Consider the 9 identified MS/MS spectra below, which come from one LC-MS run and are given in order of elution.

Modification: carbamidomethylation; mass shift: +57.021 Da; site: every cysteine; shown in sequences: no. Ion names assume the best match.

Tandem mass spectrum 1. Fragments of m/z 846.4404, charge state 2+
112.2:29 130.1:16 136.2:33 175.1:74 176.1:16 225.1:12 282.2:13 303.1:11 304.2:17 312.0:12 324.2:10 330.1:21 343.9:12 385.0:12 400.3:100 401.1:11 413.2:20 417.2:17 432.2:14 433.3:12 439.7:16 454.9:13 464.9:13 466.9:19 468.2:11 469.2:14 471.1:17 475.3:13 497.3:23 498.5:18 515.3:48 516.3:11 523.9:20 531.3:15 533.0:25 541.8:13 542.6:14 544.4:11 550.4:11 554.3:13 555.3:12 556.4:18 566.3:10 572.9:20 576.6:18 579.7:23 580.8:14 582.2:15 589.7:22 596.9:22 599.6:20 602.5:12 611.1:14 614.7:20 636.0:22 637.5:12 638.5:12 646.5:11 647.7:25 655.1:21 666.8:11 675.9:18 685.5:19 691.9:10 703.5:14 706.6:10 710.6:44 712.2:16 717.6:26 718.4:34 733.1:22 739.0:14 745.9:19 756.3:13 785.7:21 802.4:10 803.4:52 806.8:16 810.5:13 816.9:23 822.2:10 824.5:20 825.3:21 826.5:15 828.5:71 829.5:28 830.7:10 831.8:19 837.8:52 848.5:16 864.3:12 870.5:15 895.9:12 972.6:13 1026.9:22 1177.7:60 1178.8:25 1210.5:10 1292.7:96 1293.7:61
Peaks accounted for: 175.1 y1 +R, 400.3 y3 +KP, 515.3 y4 +D, 544.4 y9 2+, 1177.7 b11, 1292.7 b12 +D, 497.3 y4-H2O, 837.8 prec-H2O 2+, 516.3 y4 isotope, 1178.8 b11 isotope, 1293.7 b12 isotope
Possible peptides:
1. TGTVFVSVRDDDKPR (90%)
Calculated monoisotopic mass: 1690.8638 Da
Residues whose order the peaks leave open: T1-V6, S7-D11, K13-P14

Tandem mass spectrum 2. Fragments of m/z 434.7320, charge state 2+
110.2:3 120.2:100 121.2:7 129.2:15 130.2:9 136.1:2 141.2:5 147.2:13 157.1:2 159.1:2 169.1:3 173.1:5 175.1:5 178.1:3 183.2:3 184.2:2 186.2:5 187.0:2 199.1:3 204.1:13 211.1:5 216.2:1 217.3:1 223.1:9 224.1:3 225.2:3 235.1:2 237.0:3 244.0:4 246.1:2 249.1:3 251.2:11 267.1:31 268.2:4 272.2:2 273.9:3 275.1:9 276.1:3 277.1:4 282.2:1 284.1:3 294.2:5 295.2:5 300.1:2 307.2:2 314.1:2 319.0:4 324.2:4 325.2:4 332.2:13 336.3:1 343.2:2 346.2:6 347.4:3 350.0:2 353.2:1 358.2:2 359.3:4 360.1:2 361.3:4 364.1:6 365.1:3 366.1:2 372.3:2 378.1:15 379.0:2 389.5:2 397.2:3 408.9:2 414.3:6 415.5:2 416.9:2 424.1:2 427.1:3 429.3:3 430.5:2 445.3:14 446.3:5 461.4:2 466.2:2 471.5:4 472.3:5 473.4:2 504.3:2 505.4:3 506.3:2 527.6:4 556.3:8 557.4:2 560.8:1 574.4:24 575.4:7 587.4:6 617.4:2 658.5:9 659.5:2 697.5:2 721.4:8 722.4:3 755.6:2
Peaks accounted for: 147.2 y1 +K, 204.1 y2 +G, 275.1 y3 +A, 332.2 y4 +G, 445.3 y5 +L, 223.1 y5 2+, 574.4 y6 +E, 721.4 y7 +F, 295.2 b2 +FF, 129.2 y1-H2O, 186.2 y2-H2O, 556.3 y6-H2O, 277.1 b2-H2O, 267.1 a2, 446.3 y5 isotope, 575.4 y6 isotope
Possible peptides:
1. FFELGAGK (99%)
Calculated monoisotopic mass: 867.4491 Da
Residues whose order the peaks leave open: none

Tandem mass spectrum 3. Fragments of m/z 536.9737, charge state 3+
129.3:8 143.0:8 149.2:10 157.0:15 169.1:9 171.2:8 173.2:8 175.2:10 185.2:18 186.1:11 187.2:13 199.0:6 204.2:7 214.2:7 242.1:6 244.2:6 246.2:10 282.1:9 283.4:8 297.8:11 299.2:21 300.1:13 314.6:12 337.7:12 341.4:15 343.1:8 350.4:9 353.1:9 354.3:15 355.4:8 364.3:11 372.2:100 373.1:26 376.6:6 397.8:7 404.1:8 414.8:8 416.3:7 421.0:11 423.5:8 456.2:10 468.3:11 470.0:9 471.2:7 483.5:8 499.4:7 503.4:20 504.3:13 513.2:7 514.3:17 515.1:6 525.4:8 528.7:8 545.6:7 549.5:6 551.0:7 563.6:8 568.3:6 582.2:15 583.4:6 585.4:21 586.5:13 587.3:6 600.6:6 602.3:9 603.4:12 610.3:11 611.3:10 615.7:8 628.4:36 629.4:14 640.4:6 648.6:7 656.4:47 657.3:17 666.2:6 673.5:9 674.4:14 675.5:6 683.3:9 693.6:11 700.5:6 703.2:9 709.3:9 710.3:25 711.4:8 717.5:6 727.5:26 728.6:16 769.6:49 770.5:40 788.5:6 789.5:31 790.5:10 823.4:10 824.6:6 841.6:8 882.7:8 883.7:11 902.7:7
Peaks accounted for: 204.2 y2 +GK, 372.2 y4 +PA, 585.4 y6 +NV, 656.4 y7 +A, 769.6 y8 +I, 882.7 y9 +I, 514.3 b5, 628.4 b6 +N, 421.0 b8 2+ +VI, 354.3 y4-H2O, 244.2 a3, 373.1 y4 isotope, 629.4 b6 isotope, 657.3 y7 isotope
Possible peptides:
1. LTGNQNVIIANVPAGK (99%)
Calculated monoisotopic mass: 1607.8995 Da
Residues whose order the peaks leave open: L1-Q5, N11-V12, P13-A14, G15-K16

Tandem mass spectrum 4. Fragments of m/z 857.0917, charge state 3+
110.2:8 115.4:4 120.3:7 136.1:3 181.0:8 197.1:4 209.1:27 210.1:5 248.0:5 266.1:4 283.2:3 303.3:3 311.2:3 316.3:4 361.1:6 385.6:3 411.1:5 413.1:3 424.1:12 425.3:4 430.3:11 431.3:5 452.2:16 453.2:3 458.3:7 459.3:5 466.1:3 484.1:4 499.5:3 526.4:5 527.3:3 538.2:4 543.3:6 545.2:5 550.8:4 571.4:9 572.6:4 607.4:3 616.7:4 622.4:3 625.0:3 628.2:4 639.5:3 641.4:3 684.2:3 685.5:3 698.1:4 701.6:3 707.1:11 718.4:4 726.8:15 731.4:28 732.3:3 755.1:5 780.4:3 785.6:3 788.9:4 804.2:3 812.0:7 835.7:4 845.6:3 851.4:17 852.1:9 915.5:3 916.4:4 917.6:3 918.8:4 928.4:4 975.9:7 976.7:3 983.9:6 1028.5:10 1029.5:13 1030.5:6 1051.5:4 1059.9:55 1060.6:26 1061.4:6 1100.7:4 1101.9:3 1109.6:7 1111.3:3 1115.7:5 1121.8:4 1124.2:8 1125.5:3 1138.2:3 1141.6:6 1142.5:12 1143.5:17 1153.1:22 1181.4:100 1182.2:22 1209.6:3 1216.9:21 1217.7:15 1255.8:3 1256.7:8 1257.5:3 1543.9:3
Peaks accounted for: 1059.9 y21 2+, 707.1 y21 3+, 1124.2 y22 2+ +E, 1153.1 y23 2+ +G, 1181.4 y24 2+ +G, 1216.9 y25 2+ +A, 209.1 b2 +HA, 266.1 b3 +G, 452.2 b5 +GE, 1109.6 b11, 726.8 b23 3+, 1143.5 y23-H2O 2+, 1029.5 b22-H2O 2+, 181.0 a2, 424.1 a5, 851.4 prec-H2O 3+, 453.2 b5 isotope
Possible peptides:
1. HAGGEPANFLDVGGGASPDRVATAFR (95%)
Calculated monoisotopic mass: 2568.2469 Da
Residues whose order the peaks leave open: P6-D11, V12-T23, A24-R26

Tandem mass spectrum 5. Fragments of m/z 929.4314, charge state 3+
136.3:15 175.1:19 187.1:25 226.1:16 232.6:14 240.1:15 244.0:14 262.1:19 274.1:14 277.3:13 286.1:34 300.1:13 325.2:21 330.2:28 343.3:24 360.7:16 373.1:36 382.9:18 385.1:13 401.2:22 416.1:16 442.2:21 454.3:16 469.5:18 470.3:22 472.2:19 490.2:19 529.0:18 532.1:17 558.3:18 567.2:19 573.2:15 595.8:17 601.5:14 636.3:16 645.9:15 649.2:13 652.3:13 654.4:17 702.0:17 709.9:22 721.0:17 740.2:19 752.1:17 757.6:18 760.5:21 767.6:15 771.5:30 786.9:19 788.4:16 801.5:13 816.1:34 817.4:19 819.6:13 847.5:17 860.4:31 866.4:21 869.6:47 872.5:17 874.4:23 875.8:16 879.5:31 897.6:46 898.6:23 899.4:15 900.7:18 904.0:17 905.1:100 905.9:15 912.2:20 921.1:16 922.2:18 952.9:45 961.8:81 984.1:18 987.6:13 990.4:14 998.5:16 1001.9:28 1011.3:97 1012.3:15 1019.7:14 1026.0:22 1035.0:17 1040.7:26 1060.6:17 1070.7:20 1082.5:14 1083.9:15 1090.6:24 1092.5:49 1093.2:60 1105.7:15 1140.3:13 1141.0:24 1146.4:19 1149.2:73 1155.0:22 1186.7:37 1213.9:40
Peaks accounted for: 262.1 y2 +QD, 1090.6 y11, 869.6 y17 2+, 905.1 y18 2+ +A, 961.8 y19 2+ +L, 1011.3 y20 2+ +V, 1092.5 y21 2+ +Y, 1149.2 y22 2+ +L, 1213.9 y23 2+ +E, 187.1 b2 +AD, 274.1 b3 +S, 490.2 b5 +SE, 1105.7 b22 2+, 1141.0 b23 2+ +A, 136.3 Y immonium
Possible peptides:
1. ADSSELYVLATGFRGEAGAKDAADEQD (99%)
Calculated monoisotopic mass: 2785.2679 Da
Residues whose order the peaks leave open: A1-D2, T11-E16, A17-A22, D24-E25, Q26-D27

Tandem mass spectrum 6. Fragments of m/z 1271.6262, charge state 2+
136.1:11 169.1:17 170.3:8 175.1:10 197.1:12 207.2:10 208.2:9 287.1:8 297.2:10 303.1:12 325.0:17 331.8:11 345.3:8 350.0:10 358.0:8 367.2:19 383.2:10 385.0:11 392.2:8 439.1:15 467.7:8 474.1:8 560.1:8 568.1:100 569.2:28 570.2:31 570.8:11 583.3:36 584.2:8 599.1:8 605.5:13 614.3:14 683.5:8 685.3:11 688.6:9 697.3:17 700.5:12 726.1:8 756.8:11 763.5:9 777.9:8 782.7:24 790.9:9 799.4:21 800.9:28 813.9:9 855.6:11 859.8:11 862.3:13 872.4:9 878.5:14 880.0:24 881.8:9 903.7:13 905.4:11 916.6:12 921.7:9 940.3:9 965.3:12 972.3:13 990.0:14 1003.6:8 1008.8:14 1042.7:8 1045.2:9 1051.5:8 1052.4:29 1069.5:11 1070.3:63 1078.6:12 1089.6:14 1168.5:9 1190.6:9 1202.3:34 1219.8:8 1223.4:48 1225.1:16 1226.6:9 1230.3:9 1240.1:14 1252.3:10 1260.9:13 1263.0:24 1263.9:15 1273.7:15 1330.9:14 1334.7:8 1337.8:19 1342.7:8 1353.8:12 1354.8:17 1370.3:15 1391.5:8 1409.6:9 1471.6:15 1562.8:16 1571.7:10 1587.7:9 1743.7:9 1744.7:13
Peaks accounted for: 175.1 y1 +R, 383.2 y3 +HA, 583.3 y5 +AE, 1042.7 y9, 1587.7 y13, 1743.7 y15 +GV, 700.5 b7, 1353.8 b13, 683.5 b7-NH3, 1051.5 b11-H2O, 207.2 a2, 799.4 y7 or b8, 872.4 y15 2+ or b16 2+, 1069.5 b11 or y19 2+, 584.2 y5 isotope, 1744.7 y15 isotope
Possible peptides:
1. SFGLPVVVGVNHFFQDTDAEHAR (90%)
Calculated monoisotopic mass: 2541.2401 Da
Residues whose order the peaks leave open: S1-V7, G9-V10, N11-F13, Q15-D18, A19-E20, H21-A22

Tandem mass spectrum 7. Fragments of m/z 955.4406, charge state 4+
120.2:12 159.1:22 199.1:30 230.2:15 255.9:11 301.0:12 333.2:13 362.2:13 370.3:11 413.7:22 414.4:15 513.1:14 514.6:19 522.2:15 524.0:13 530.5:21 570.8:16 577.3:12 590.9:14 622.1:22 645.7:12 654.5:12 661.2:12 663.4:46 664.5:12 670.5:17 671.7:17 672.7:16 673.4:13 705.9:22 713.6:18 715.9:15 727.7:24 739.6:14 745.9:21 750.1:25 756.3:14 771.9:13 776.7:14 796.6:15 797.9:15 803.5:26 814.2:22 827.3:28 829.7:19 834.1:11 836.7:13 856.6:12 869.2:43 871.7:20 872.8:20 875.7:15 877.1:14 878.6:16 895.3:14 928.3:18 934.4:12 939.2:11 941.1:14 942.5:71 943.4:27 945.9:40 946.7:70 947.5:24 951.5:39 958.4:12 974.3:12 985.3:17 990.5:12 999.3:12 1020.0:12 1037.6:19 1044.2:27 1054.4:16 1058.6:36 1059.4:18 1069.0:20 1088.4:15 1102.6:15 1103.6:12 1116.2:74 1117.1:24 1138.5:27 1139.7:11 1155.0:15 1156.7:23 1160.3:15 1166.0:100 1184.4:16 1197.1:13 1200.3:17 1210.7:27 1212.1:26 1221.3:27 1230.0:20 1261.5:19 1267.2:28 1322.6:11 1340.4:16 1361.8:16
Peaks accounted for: 362.2 y3 +SQK, 663.4 y6 +DAD, 928.3 y16 2+, 985.3 y17 2+ +N, 1058.6 y18 2+ +F, 1116.2 y19 2+ +D, 1166.0 y20 2+ +V, 942.5 b8, 1102.6 b9 +C, 1088.4 b19 2+, 1361.8 b23 2+ or b12, 120.2 F immonium, 159.1 W immonium, 664.5 y6 isotope, 943.4 b8 isotope, 1103.6 b9 isotope
Possible peptides:
1. DAIGRDWQCGTTQVDFNLPERFDASYIDADSQK (99%)
Calculated monoisotopic mass: 3817.7278 Da
Residues whose order the peaks leave open: D1-Q8, G10-Q13, L18-P19, E20-I27, D28-D30, S31-K33

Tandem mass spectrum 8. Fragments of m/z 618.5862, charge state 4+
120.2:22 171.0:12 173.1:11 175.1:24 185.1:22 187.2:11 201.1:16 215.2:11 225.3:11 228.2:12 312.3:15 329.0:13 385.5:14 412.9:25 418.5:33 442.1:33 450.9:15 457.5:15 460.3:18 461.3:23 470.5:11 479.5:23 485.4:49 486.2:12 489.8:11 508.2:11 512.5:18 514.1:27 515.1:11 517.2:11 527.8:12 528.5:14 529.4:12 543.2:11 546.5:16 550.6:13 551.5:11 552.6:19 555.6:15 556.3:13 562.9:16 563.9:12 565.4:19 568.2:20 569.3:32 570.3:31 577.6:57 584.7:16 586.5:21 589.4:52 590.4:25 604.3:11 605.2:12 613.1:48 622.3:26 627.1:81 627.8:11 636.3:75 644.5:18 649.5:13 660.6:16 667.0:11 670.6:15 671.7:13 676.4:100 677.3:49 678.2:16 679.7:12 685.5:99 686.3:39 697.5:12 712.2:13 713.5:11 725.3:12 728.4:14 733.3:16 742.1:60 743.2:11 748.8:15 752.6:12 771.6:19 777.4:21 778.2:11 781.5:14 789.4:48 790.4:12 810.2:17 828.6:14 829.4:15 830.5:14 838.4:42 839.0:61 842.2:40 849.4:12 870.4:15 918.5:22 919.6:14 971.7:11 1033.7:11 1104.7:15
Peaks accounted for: 175.1 y1 +R, 460.3 y4 +TAI, 589.4 y5 +E, 676.4 y6 +S, 789.4 y7 +I, 918.5 y8 +E, 870.4 b8, 586.5 b11 2+ +LTS, 636.3 b12 2+ +V, 685.5 b13 2+ +V, 742.1 b14 2+ +L, 777.4 b15 2+ +A, 842.2 b16 2+ +E, 590.4 y5 isotope, 677.3 y6 isotope, 790.4 y7 isotope, 919.6 y8 isotope
Possible peptides:
1. KMDHSLGTLTSVVLAEISETAIR (99%)
Calculated monoisotopic mass: 2470.3101 Da
Residues whose order the peaks leave open: K1-T8, L9-S11, T20-I22

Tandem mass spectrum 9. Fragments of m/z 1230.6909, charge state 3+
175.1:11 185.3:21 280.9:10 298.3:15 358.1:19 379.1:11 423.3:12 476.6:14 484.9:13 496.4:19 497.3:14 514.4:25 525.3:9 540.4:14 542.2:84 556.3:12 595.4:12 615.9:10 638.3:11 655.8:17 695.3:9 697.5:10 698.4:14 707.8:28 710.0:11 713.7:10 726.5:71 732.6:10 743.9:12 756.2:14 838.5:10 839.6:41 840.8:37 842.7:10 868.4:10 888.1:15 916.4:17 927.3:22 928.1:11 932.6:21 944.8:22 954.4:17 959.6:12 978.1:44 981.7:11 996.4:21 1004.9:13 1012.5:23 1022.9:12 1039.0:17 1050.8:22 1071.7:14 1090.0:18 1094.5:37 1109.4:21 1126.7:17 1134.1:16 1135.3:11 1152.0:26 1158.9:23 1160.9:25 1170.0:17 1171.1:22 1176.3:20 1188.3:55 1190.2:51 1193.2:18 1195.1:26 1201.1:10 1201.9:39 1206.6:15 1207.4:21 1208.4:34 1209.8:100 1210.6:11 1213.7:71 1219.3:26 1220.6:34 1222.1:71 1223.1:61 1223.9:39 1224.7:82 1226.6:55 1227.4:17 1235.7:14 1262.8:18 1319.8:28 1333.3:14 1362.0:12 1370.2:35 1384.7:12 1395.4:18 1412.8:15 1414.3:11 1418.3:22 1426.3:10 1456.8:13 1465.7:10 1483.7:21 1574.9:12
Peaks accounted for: 839.6 y8, 1170.0 y22 2+, 1370.2 y26 2+, 1574.9 y30 2+, 1207.4 y34 3+, 185.3 b2 +AI, 298.3 b3 +L, 542.2 b5 +ED, 1224.7 b12, 1333.3 b25 2+, 726.5 y7 or b7, 1426.3 y27 2+ or b27 2+
Possible peptides:
1. AILEDIAILTNGQTISEDLGIKLENVSLPLLGQAK (90%)
Calculated monoisotopic mass: 3689.0503 Da
Residues whose order the peaks leave open: E4-D5, I6-L9, T10-G12, T14-N25, V26-S27, L28-K35

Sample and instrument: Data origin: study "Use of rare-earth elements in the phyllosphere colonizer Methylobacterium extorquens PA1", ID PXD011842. The sample originates from Methylorubrum extorquens PA1. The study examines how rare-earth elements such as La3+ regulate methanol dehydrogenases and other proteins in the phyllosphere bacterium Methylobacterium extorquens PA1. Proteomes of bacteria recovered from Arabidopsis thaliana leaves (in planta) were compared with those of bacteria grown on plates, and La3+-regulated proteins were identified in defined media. Sample details: strain: PA1; material: bacterial cells. Cleaved with trypsin. Acquisition: HCD on Orbitrap Fusion. Fragments were measured at unit resolution, so match them within 0.5 m/z.